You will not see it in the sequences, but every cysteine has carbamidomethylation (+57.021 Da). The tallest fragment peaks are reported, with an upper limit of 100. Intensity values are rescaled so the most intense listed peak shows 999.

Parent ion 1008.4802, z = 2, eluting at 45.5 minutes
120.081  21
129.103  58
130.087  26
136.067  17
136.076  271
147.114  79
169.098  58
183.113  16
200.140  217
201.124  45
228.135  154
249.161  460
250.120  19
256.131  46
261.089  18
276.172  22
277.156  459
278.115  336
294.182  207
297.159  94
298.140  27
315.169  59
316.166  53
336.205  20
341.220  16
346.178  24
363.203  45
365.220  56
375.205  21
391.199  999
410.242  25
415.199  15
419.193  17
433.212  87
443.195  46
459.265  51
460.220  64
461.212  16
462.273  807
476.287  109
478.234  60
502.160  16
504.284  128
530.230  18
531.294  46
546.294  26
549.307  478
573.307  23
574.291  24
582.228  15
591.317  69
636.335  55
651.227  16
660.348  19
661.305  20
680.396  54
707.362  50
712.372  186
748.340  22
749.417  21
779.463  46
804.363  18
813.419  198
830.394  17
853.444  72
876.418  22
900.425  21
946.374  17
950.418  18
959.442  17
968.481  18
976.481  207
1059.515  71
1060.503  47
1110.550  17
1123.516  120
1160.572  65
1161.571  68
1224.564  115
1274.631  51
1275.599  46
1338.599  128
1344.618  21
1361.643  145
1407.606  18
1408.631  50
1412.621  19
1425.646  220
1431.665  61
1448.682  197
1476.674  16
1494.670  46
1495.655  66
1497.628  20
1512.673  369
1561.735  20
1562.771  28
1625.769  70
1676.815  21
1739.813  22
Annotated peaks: Imm-F (120.081); y1-H2O (129.103); y1-NH3 (130.087); Imm-Y (136.076); y1 (147.114); internal PA (169.098); internal LS-H2O (183.113); internal NL-CO (200.140); internal LS (201.124); internal NL (228.135); a2 (249.161); internal YN-CO (250.120); internal SPA (256.131); y2-H2O (276.172); b2 (277.156); internal YN (278.115); y2 (294.182); internal NLS-H2O (297.159); internal NLS (315.169); internal PAF (316.166); a3 (363.203); y3 (365.220); b3 (391.199); internal YSPA (419.193); y4 (462.273); a4 (476.287); internal YNLS (478.234); b4 (504.284); y5-H2O (531.294); y5 (549.307); b5-H2O (573.307); b5-NH3 (574.291); b5 (591.317); y6 (712.372); y7 (813.419); b8-NH3 (876.418); y8 (976.481); y9-CH4SO (1059.515); y9 (1123.516); y10-CH4SO (1160.572); y10-CH4SO+i (1161.571); y10 (1224.564); y11 (1338.599); y12-CH4SO (1361.643); y12 (1425.646); y13-CH4SO (1448.682); y13-H2O (1494.670); y13-NH3 (1495.655); y13 (1512.673); y14 (1625.769); y15 (1739.813)
Rank 1: IYNLSSNTM(ox)YTYSPAFK
How sure: confident
Modified residues: oxidation on M9
Elemental formula: C92H134N20O29S
Bond coverage: 15 of 16
Protein: Glycogenin-2 (GYG2, O15488)
Residues: 219-235
Precursor neutral mass: 2014.946 Da
Order taken from the database: I1-Y2

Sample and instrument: Taxonomy: Homo sapiens. Fragment ions were generated by HCD.